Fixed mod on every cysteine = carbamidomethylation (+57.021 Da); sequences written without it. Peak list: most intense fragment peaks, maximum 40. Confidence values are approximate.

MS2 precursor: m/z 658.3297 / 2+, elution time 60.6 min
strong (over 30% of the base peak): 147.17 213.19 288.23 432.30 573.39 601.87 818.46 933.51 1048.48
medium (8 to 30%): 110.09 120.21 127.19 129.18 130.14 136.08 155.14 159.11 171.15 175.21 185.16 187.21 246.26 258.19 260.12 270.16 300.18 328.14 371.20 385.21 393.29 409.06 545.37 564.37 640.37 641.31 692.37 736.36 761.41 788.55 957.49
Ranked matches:
1. LGPDN(+0.98)GSEIWVK (confidence 0.99)
Molecular formula: C59H90N14O20; Precursor mass error: -0.6 ppm; Bond coverage: 10 of 11; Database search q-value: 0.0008; Precursor neutral mass: 1314.645 Da
Matched peaks: 147.17 -> y1, 246.26 -> y2, 432.30 -> y3, 545.37 -> y4, 761.41 -> y6, 818.46 -> y7, 933.51 -> y8, 1048.48 -> y9, 573.39 -> y10^2, 601.87 -> y11^2, 171.15 -> b2, 129.18 -> y1-H2O, 159.11 -> Imm-W

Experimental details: Sample conditions: organism: Salmonella enterica serovar Typhimurium; material: cells; medium: M9CA medium with glucose. enzyme=trypsin. Instrument | Orbitrap Fusion Lumos. MS2 resolution: low (0.5 m/z tolerance).